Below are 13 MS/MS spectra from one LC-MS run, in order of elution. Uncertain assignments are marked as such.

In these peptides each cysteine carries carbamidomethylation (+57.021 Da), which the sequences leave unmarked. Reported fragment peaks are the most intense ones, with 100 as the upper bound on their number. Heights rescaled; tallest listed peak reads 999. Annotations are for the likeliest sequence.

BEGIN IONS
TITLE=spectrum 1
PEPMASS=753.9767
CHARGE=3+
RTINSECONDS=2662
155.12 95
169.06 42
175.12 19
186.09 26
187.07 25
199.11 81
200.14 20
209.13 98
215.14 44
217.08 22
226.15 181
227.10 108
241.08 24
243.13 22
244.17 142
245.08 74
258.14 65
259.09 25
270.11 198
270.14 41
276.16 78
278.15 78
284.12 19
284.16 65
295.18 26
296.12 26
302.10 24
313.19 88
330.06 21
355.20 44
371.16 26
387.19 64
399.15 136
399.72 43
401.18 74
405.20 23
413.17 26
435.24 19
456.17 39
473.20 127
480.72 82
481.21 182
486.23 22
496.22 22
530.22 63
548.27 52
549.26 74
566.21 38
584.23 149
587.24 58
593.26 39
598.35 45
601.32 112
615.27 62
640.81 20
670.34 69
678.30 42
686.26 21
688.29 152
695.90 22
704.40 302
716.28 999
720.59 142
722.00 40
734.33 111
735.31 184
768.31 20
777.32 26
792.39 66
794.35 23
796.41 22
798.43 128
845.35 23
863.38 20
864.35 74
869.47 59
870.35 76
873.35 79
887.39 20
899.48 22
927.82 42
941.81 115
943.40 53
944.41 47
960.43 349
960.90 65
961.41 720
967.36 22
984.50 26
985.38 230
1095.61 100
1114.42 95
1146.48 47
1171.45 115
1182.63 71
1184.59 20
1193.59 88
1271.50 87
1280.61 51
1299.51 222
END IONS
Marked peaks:
| m/z | ion |
|---|---|
| 276.16 | y2 |
| 405.20 | y3 |
| 549.26 | y5 |
| 678.30 | y6 |
| 735.31 | y7 |
| 864.35 | y8 |
| 961.41 | y9 |
| 481.21 | y9^2 |
| 1146.48 | y11 |
| 401.18 | b3 |
| 530.22 | b4 |
| 587.24 | b5 |
| 716.28 | b6 |
| 870.35 | b8 |
| 985.38 | b9 |
| 1114.42 | b10 |
| 1171.45 | b11 |
| 1299.51 | b12 |
| 258.14 | y2-18 |
| 387.19 | y3-18 |
| 943.40 | y9-18 |
| 967.36 | b9-18 |
| 688.29 | a6 |
| 169.06 | int. EG-18 |
| 186.09 | int. GQ |
| 187.07 | int. EG |
| 199.11 | int. EP-28 |
| 217.08 | int. SQ[Deamidated] |
| 227.10 | int. EP |
| 241.08 | int. Q[Deamidated]E-18 |
| 245.08 | int. ED |
| 259.09 | int. Q[Deamidated]E |
| 270.11 | int. PGD |
| 284.12 | int. GEP |
| 302.10 | int. DEG |
| 399.15 | int. EPGD |
| 413.17 | int. EGEP |
| 456.17 | int. PGDEG |
| 584.23 | int. PGDEGQ |
Proposed peptides:
1) REDEGEPGDEGQPEGEGSQ[Deamidated]EK	0.95
PTMs: deamidation on Q19
Monoisotopic mass: 2258.9047 Da
From protein: Transcription elongation factor A like 5 (TCEAL5, F6XD25)
Position in protein: 54-74
Species: Macaca mulatta
Measured neutral mass: 2258.908 Da

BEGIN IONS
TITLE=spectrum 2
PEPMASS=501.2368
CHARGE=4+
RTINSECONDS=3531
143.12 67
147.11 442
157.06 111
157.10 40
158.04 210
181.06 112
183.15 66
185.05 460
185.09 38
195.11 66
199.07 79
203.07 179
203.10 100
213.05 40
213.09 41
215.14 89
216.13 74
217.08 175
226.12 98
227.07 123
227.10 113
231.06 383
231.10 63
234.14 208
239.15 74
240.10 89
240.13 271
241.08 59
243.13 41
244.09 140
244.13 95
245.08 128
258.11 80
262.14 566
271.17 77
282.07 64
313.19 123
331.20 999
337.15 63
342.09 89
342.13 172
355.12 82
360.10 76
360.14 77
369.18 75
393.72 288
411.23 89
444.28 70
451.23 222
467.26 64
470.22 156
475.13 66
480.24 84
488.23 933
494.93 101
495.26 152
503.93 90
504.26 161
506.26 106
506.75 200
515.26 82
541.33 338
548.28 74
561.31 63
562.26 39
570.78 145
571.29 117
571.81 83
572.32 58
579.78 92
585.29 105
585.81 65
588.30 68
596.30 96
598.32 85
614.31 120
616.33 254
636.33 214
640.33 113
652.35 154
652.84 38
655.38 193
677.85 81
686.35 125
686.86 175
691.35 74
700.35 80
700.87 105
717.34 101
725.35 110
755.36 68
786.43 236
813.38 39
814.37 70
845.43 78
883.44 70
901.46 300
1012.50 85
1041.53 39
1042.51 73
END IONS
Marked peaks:
| m/z | ion |
|---|---|
| 147.11 | y1 |
| 262.14 | y2 |
| 488.23 | y4 |
| 616.33 | y5 |
| 786.43 | y7 |
| 393.72 | y7^2 |
| 901.46 | y8 |
| 451.23 | y8^2 |
| 515.26 | y9^2 |
| 579.78 | y10^2 |
| 548.28 | y14^3 |
| 231.06 | b2 |
| 360.10 | b3 |
| 475.13 | b4 |
| 244.13 | y2-18 |
| 470.22 | y4-18 |
| 598.32 | y5-18 |
| 1012.50 | y9-17 |
| 506.26 | y9-18^2 |
| 506.75 | y9-17^2 |
| 570.78 | y10-18^2 |
| 213.05 | b2-18 |
| 342.09 | b3-18 |
| 203.07 | a2 |
| 342.13 | int. PED |
Proposed peptides:
1) N[Deamidated]DEDQKIEQDGIKPEDK	0.98
PTMs: deamidation on N1
Monoisotopic mass: 2000.9175 Da
Measured neutral mass: 2000.918 Da

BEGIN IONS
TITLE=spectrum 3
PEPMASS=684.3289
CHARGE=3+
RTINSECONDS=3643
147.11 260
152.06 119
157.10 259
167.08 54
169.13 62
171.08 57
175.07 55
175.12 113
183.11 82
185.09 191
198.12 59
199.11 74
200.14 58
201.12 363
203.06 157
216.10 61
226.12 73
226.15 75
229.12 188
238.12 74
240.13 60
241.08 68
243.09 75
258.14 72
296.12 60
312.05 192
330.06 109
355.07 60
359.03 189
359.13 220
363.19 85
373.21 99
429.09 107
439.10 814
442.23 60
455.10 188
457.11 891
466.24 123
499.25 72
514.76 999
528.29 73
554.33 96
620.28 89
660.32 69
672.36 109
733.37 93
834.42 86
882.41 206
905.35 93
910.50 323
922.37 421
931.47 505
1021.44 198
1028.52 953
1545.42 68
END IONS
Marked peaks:
| m/z | ion |
|---|---|
| 147.11 | y1 |
| 363.19 | y3 |
| 620.28 | y5 |
| 733.37 | y6 |
| 834.42 | y7 |
| 931.47 | y8 |
| 466.24 | y8^2 |
| 1028.52 | y9 |
| 514.76 | y9^2 |
| 203.06 | b2 |
| 922.37 | b9 |
| 1021.44 | b10 |
| 905.35 | b9-17 |
| 175.07 | a2 |
Proposed peptides:
1) SDSDKSSSQVPPTLQETDK isolated at M+2	0.99
PTMs: none
Monoisotopic mass: 2047.9546 Da
Measured neutral mass: 2049.965 Da (M+2 peak)

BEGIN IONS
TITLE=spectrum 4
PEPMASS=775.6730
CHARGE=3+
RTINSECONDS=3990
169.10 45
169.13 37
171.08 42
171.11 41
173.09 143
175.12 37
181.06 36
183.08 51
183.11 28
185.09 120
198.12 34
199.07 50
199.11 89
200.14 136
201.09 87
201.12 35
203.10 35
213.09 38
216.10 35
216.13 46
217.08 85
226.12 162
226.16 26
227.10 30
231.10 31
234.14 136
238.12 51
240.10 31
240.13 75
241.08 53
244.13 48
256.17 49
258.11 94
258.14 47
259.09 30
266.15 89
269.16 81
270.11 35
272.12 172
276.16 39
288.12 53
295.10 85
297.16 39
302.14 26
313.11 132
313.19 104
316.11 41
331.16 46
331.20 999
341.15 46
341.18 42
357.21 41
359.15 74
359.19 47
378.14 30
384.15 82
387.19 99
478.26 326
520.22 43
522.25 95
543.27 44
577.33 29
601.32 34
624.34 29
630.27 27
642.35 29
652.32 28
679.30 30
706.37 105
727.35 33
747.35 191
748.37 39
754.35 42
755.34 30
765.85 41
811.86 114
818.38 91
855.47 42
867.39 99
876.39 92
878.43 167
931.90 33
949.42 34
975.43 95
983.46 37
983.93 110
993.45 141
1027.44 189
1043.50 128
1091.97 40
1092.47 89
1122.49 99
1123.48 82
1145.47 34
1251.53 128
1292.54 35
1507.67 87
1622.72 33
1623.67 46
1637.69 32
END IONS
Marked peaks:
| m/z | ion |
|---|---|
| 234.14 | y2 |
| 331.20 | y3 |
| 478.26 | y4 |
| 577.33 | y5 |
| 706.37 | y6 |
| 878.43 | y8 |
| 993.45 | y9 |
| 1122.49 | y10 |
| 1251.53 | y11 |
| 1507.67 | y14 |
| 754.35 | y14^2 |
| 1622.72 | y15 |
| 811.86 | y15^2 |
| 876.39 | y16^2 |
| 983.93 | y18^2 |
| 1027.44 | y19^2 |
| 1091.97 | y20^2 |
| 272.12 | b3 |
| 359.15 | b4 |
| 216.13 | y2-18 |
| 313.19 | y3-18 |
| 975.43 | y9-18 |
| 867.39 | y16-18^2 |
| 931.90 | y17-17^2 |
| 341.15 | b4-18 |
| 244.13 | a3 |
| 331.16 | a4 |
| 173.09 | int. AE-28 |
| 183.08 | int. AE-18 |
| 185.09 | int. PS |
| 199.07 | int. ES-18 |
| 200.14 | int. AK |
| 201.09 | int. AE |
| 216.10 | int. SQ |
| 217.08 | int. ES |
| 231.10 | int. EE-28 |
| 240.10 | int. QE-18 |
| 240.13 | int. KE-18 |
| 241.08 | int. EE-18 |
| 258.11 | int. QE |
| 258.14 | int. KE |
| 259.09 | int. EE |
| 270.11 | int. AES-18 |
| 288.12 | int. AES |
| 387.19 | int. KEE |
| 1092.47 | y20^2 M+1 |
Proposed peptides:
1) AAESSQEN[Deamidated]GAKEEDGDEVFPSK	0.99
PTMs: deamidation on N8
Monoisotopic mass: 2323.9928 Da
Measured neutral mass: 2323.997 Da

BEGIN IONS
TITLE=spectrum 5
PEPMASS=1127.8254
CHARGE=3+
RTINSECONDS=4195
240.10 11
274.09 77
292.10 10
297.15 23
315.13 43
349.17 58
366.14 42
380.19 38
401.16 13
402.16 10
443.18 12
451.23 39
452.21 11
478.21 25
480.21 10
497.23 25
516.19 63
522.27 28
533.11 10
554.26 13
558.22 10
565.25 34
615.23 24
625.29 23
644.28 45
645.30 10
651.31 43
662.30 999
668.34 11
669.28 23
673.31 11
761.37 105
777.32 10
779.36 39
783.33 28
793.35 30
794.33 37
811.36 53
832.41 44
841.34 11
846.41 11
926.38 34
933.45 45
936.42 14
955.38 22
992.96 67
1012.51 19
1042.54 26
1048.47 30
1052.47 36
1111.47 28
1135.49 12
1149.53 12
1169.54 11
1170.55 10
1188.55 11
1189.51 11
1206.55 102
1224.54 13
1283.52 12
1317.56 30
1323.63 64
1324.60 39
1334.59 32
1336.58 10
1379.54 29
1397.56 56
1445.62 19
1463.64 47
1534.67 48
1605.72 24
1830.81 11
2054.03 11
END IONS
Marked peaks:
| m/z | ion |
|---|---|
| 349.17 | y3 |
| 478.21 | y4 |
| 565.25 | y5 |
| 662.30 | y6 |
| 761.37 | y7 |
| 832.41 | y8 |
| 933.45 | y9 |
| 1048.47 | y10 |
| 1149.53 | y11 |
| 1206.55 | y12 |
| 1334.59 | y13 |
| 1463.64 | y14 |
| 1534.67 | y15 |
| 1605.72 | y16 |
| 1830.81 | y18 |
| 992.96 | y20^2 |
| 315.13 | b3 |
| 443.18 | b4 |
| 558.22 | b5 |
| 615.23 | b6 |
| 811.36 | b8 |
| 926.38 | b9 |
| 1111.47 | b11 |
| 1283.52 | b13 |
| 1397.56 | b14 |
| 644.28 | y6-18 |
| 1188.55 | y12-18 |
| 1189.51 | y12-17 |
| 1317.56 | y13-17 |
| 1445.62 | y14-18 |
| 793.35 | b8-18 |
| 794.33 | b8-17 |
| 1379.54 | b14-18 |
| 297.15 | int. PQA |
| 380.19 | int. PGPQ |
| 401.16 | int. PSES |
| 402.16 | int. QGTD |
| 451.23 | int. PGPQA |
| 497.23 | int. PVDGQ |
| 516.19 | int. PSESD |
| 522.27 | int. PGPQAA |
| 554.26 | int. PVDGQG |
| 625.29 | int. PQAAEQ |
Proposed peptides:
1) NAEQN[Deamidated]GPVDGQGDNPGPQAAEQGTDTAVPSESDK	0.98
PTMs: deamidation on N5
Monoisotopic mass: 3380.4513 Da
From protein: Heat shock 70 kDa protein 4 (HSPA4, G7MUB7)
Position in protein: 799-832
Species: Macaca mulatta
Measured neutral mass: 3380.454 Da

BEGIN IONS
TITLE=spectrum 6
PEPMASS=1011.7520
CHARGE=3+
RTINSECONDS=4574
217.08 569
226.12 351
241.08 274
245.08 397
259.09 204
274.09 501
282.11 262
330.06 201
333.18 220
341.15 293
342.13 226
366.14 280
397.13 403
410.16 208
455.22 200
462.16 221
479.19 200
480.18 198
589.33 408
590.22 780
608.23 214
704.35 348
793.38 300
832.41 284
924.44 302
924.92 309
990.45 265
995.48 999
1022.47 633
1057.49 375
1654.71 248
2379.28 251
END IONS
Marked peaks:
| m/z | ion |
|---|---|
| 333.18 | y3 |
| 589.33 | y5 |
| 704.35 | y6 |
| 832.41 | y7 |
| 995.48 | y8 |
| 1022.47 | y18^2 |
| 341.15 | int. PDQ |
Proposed peptides:
1) QSS[Phospho]PDQVS[Phospho]PVSEM[Oxidation]TSTSLYQDKQEGK isolated at M+1	0.55
2) QS[Phospho]SPDQVS[Phospho]PVSEM[Oxidation]TSTSLYQDKQEGK isolated at M+1	0.15
3) QS[Phospho]S[Phospho]PDQVSPVSEM[Oxidation]TSTSLYQDKQEGK isolated at M+1	0.10
4) anything else	0.20
Localization is not certain.
Measured neutral mass: 3032.234 Da (M+1 peak)

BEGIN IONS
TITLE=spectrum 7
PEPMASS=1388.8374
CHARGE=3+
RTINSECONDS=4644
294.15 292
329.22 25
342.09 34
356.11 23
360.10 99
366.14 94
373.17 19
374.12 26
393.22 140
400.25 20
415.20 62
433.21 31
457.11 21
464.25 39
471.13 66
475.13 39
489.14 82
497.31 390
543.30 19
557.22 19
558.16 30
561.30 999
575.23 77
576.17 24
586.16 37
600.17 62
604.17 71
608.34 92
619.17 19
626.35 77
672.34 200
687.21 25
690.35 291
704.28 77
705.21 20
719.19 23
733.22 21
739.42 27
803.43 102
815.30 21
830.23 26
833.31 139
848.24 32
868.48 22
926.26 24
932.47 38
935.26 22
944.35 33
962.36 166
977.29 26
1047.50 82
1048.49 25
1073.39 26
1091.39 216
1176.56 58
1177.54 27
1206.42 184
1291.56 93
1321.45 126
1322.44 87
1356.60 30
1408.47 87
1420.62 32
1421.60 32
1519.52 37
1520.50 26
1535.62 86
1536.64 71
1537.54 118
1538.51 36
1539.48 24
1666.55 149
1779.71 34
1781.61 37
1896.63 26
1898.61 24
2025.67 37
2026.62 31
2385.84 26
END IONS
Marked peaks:
| m/z | ion |
|---|---|
| 294.15 | y2 |
| 393.22 | y3 |
| 464.25 | y4 |
| 561.30 | y5 |
| 690.35 | y6 |
| 803.43 | y7 |
| 932.47 | y8 |
| 1047.50 | y9 |
| 1176.56 | y10 |
| 1291.56 | y11 |
| 1420.62 | y12 |
| 1535.62 | y13 |
| 1779.71 | y15 |
| 373.17 | b3 |
| 575.23 | b5 |
| 704.28 | b6 |
| 833.31 | b7 |
| 962.36 | b8 |
| 1091.39 | b9 |
| 1206.42 | b10 |
| 1321.45 | b11 |
| 1408.47 | b12 |
| 1537.54 | b13 |
| 1666.55 | b14 |
| 1781.61 | b15 |
| 1896.63 | b16 |
| 2025.67 | b17 |
| 329.22 | y3-64 |
| 400.25 | y4-64 |
| 497.31 | y5-64 |
| 626.35 | y6-64 |
| 672.34 | y6-18 |
| 557.22 | b5-18 |
| 815.30 | b7-18 |
| 944.35 | b8-18 |
| 1073.39 | b9-18 |
| 1519.52 | b13-18 |
| 1520.50 | b13-17 |
| 342.09 | int. EDD-18 |
| 356.11 | int. DEE-18 |
| 360.10 | int. EDD |
| 374.12 | int. DEE |
| 415.20 | int. PAVM[Oxidation] |
| 475.13 | int. DDED |
| 489.14 | int. EEDD |
Proposed peptides:
1) KEDSDEEEEDDSEEDDEDDEDEDEDEDEIEPAVM[Oxidation]K isolated at M+1	0.99
PTMs: oxidation on M34
Monoisotopic mass: 4162.4619 Da
Measured neutral mass: 4163.490 Da (M+1 peak)

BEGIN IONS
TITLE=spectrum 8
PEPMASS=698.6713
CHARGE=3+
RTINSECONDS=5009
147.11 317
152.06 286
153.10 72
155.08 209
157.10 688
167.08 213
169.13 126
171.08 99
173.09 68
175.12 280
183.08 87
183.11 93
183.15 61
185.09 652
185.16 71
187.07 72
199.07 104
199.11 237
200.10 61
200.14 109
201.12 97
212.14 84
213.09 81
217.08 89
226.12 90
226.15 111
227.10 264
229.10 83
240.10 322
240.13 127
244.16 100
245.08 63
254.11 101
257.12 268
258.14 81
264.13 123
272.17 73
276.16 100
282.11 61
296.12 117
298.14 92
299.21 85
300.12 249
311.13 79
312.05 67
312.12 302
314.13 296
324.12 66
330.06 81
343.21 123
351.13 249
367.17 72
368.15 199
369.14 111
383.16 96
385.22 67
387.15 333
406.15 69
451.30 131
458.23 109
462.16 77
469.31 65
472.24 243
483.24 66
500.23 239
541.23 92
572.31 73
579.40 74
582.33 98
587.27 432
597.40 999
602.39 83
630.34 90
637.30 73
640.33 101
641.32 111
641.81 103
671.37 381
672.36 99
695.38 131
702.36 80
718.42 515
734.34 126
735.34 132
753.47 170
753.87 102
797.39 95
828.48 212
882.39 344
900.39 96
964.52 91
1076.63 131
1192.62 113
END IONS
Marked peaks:
| m/z | ion |
|---|---|
| 147.11 | y1 |
| 597.40 | y5 |
| 299.21 | y5^2 |
| 964.52 | y8 |
| 1192.62 | y10 |
| 640.33 | y11^2 |
| 185.09 | b2 |
| 387.15 | b4 |
| 500.23 | b5 |
| 587.27 | b6 |
| 900.39 | b9 |
| 753.47 | y7-98 |
| 167.08 | b2-18 |
| 254.11 | b3-18 |
| 369.14 | b4-18 |
| 882.39 | b9-18 |
| 157.10 | a2 |
| 472.24 | a5 |
| 282.11 | int. PSD-18 |
| 296.12 | int. SPE-18 |
| 300.12 | int. PSD |
| 314.13 | int. SPE |
| 451.30 | int. PPKK |
Proposed peptides:
1) SPSDLSPESPMLSS[Phospho]PPKKK isolated at M+2	0.80
2) SPSDLSPESPMLS[Phospho]SPPKKK isolated at M+2	0.10
Localization is not certain.
Measured neutral mass: 2092.992 Da (M+2 peak)

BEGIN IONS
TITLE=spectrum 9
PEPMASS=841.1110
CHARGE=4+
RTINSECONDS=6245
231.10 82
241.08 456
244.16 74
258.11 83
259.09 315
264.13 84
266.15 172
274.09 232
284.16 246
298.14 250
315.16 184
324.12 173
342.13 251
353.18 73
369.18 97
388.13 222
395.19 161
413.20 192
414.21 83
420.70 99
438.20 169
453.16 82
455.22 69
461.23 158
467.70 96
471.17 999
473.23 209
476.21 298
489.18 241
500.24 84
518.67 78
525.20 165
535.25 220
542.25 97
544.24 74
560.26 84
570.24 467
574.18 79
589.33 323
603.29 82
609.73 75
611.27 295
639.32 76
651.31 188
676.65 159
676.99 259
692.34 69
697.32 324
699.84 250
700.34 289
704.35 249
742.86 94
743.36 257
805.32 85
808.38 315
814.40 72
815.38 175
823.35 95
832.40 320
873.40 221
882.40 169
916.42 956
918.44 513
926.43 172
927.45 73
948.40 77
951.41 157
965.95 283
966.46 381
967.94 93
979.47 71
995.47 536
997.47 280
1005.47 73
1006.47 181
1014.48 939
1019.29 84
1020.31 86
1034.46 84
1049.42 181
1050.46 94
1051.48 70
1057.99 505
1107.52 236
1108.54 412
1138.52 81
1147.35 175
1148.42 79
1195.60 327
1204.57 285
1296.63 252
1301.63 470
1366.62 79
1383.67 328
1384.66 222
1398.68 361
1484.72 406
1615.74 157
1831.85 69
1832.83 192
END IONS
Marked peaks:
| m/z | ion |
|---|---|
| 461.23 | y4 |
| 589.33 | y5 |
| 704.35 | y6 |
| 832.40 | y7 |
| 995.47 | y8 |
| 1108.54 | y9 |
| 1195.60 | y10 |
| 1296.63 | y11 |
| 1383.67 | y12 |
| 692.34 | y12^2 |
| 1484.72 | y13 |
| 742.86 | y13^2 |
| 1615.74 | y14 |
| 808.38 | y14^2 |
| 1831.85 | y16 |
| 916.42 | y16^2 |
| 611.27 | y16^3 |
| 965.95 | y17^2 |
| 1014.48 | y18^2 |
| 676.65 | y18^3 |
| 1057.99 | y19^2 |
| 1107.52 | y20^2 |
| 473.23 | b4 |
| 1019.29 | b8 |
| 1147.35 | b9 |
| 574.18 | b9^2 |
| 315.16 | y3-18 |
| 814.40 | y7-18 |
| 815.38 | y7-17 |
| 1366.62 | y12-17 |
| 1005.47 | y18-18^2 |
| 455.22 | b4-18 |
| 542.25 | b5-98 |
| 525.20 | b9-98^2 |
| 258.11 | int. QE |
| 266.15 | int. VSP-18 |
| 284.16 | int. VSP |
| 413.20 | int. PVSE |
| 535.25 | int. YQDK |
| 544.24 | int. PVSEM |
| 676.99 | y18^3 M+1 |
| 743.36 | y13^2 M+1 |
| 966.46 | y17^2 M+1 |
Proposed peptides:
1) SEKQS[Phospho]S[Phospho]PDQVSPVSEMTSTSLYQDKQEGK isolated at M+1	0.98
PTMs: phosphorylation on S5 and phosphorylation on S6
Monoisotopic mass: 3359.4153 Da
Measured neutral mass: 3360.415 Da (M+1 peak)

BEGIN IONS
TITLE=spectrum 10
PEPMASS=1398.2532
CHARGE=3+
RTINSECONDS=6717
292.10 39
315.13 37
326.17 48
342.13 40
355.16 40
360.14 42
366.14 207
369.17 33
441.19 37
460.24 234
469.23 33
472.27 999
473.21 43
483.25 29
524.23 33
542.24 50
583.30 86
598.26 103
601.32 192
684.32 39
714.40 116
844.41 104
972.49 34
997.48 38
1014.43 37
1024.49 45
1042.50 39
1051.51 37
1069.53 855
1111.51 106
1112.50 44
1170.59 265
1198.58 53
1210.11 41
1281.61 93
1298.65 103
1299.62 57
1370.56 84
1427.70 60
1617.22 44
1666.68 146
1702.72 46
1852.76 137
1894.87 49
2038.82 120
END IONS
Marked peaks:
| m/z | ion |
|---|---|
| 472.27 | y4 |
| 601.32 | y5 |
| 714.40 | y6 |
| 972.49 | y8 |
| 1069.53 | y9 |
| 1170.59 | y10 |
| 1298.65 | y11 |
| 1427.70 | y12 |
| 360.14 | b3 |
| 1042.50 | b10 |
| 583.30 | y5-18 |
| 1281.61 | y11-17 |
| 1666.68 | y29-18^2 |
| 342.13 | b3-18 |
| 441.19 | b4-18 |
| 542.24 | b5-18 |
| 1024.49 | b10-18 |
| 1111.51 | b11-98 |
| 1702.72 | b16-18 |
| 326.17 | int. EPV |
| 355.16 | int. GPAE |
| 469.23 | int. PEEL |
Proposed peptides:
1) ETEVTKGPAES[Phospho]PDEGITTT[Phospho]EGEGECEQTPEELEPVEK isolated at M+1	0.30
2) ETEVTKGPAES[Phospho]PDEGITT[Phospho]TEGEGECEQTPEELEPVEK isolated at M+1	0.25
3) ETEVTKGPAES[Phospho]PDEGIT[Phospho]TTEGEGECEQTPEELEPVEK isolated at M+1	0.20
4) anything else	0.25
Localization is not certain.
Measured neutral mass: 4191.738 Da (M+1 peak)

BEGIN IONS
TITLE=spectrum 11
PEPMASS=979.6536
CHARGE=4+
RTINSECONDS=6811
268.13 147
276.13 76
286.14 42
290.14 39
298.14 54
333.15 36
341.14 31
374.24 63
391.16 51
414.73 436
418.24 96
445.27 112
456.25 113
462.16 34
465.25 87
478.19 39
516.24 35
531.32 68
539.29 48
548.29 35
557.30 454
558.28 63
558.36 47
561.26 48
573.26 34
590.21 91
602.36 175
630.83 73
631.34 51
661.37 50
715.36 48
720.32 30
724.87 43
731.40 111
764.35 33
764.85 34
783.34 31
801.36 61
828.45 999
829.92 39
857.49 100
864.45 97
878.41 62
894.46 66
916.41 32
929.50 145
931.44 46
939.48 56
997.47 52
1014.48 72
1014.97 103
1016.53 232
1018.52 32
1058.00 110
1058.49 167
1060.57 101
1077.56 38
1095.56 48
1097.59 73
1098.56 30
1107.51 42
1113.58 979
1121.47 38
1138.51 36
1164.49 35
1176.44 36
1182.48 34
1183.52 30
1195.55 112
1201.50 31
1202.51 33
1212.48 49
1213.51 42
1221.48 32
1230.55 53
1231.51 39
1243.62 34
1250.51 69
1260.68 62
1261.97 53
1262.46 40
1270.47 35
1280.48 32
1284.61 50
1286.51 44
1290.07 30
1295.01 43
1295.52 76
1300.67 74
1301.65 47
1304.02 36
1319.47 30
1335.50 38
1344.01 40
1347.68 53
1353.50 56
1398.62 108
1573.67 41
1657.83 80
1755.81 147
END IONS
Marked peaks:
| m/z | ion |
|---|---|
| 290.14 | y2 |
| 418.24 | y3 |
| 531.32 | y4 |
| 602.36 | y5 |
| 731.40 | y6 |
| 828.45 | y7 |
| 414.73 | y7^2 |
| 929.50 | y8 |
| 465.25 | y8^2 |
| 1016.53 | y9 |
| 1113.58 | y10 |
| 557.30 | y10^2 |
| 630.83 | y11^2 |
| 1347.68 | y12 |
| 724.87 | y13^2 |
| 276.13 | b3 |
| 391.16 | b4 |
| 478.19 | b5 |
| 720.32 | b7 |
| 1201.50 | b11 |
| 1573.67 | b14 |
| 456.25 | y8-18^2 |
| 1095.56 | y10-18 |
| 548.29 | y10-18^2 |
| 1243.62 | y11-17 |
| 268.13 | int. PST-18 |
| 286.14 | int. PST |
| 298.14 | int. PEA |
| 1202.51 | b11 M+1 |
Proposed peptides:
1) GFADSLEQTN[Deamidated]HEKDSES[Phospho]S[Phospho]NDDTSFPSTPEAIKDR	0.25
2) GFADSLEQT[Phospho]NHEKDSESS[Phospho]NDDTSFPSTPEAIKDR isolated at M+1	0.10
3) GFADSLEQTNHEKDSES[Phospho]S[Phospho]NDDTSFPSTPEAIKDR isolated at M+1	0.10
4) GFADSLEQTNHEKDS[Phospho]ESS[Phospho]NDDTSFPSTPEAIKDR isolated at M+1	0.10
5) anything else	0.45
Measured neutral mass: 3914.585 Da

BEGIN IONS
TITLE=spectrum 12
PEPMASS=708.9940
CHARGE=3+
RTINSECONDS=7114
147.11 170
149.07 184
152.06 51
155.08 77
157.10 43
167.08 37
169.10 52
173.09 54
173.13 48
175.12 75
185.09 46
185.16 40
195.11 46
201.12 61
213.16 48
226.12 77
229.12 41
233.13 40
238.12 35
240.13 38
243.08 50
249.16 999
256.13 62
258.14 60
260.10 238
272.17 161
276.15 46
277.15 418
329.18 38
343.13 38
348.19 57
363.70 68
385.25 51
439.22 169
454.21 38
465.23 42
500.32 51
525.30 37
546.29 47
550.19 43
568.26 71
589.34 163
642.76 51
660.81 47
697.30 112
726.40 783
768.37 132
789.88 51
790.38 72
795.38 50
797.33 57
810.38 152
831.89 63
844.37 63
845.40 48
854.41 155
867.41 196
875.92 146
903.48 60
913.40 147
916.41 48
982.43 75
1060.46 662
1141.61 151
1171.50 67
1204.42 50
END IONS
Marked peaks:
| m/z | ion |
|---|---|
| 175.12 | y1 |
| 272.17 | y2 |
| 385.25 | y3 |
| 589.34 | y5 |
| 726.40 | y6 |
| 363.70 | y6^2 |
| 277.15 | b2 |
| 348.19 | b3 |
| 789.88 | y14-17^2 |
| 249.16 | a2 |
| 790.38 | y14-17^2 M+1 |
Proposed peptides:
1) YLAT[Phospho]ASTMDHARHGFLPR isolated at M+1	0.30
2) YLATAS[Phospho]TMDHARHGFLPR isolated at M+1	0.25
3) YLATAST[Phospho]MDHARHGFLPR isolated at M+1	0.05
4) anything else	0.40
Localization is not certain.
Measured neutral mass: 2123.960 Da (M+1 peak)

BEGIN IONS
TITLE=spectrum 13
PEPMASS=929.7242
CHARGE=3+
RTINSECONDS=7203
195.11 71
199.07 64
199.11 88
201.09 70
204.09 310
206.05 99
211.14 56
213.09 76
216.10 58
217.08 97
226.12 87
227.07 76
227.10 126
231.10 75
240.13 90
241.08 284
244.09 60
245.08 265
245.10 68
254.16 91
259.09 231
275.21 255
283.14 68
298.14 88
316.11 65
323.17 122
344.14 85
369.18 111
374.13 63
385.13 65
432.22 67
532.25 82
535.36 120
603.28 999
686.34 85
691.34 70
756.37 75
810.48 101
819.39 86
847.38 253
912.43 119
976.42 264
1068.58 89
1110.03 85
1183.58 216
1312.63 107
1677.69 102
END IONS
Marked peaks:
| m/z | ion |
|---|---|
| 275.21 | y2 |
| 535.36 | y4 |
| 810.48 | y6 |
| 1068.58 | y8 |
| 1183.58 | y9 |
| 1312.63 | y10 |
| 254.16 | b2 |
| 369.18 | b3 |
| 532.25 | b4 |
| 603.28 | b5 |
| 847.38 | b7 |
| 976.42 | b8 |
| 199.07 | int. ES-18 |
| 213.09 | int. PD |
| 217.08 | int. ES |
| 227.07 | int. DE-18 |
| 231.10 | int. EE-28 |
| 241.08 | int. EE-18 |
| 245.08 | int. DE |
| 259.09 | int. EE |
| 374.13 | int. PM[Oxidation]E |
Proposed peptides:
1) RPDYAPM[Oxidation]ESS[Phospho]DEEDEEFQFIKK isolated at M+1	0.40
2) RPDYAPM[Oxidation]ES[Phospho]SDEEDEEFQFIKK isolated at M+1	0.40
3) RPDYAP[Oxidation]MES[Phospho]SDEEDEEFQFIKK isolated at M+1	0.20
Localization is not certain.
Measured neutral mass: 2786.151 Da (M+1 peak)

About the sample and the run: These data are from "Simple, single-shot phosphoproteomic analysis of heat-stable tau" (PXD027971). Species listed for the study: Macaca mulatta and Rattus norvegicus. Experimental condition: material: dorsolateral prefrontal cortex; time: 19.5 years of age; age group: aged, low tau phosphorylation; extract: heat-stable fraction, TiO2 phosphopeptide enrichment. The digesting enzyme was trypsin. Instrument for these spectra: Q Exactive.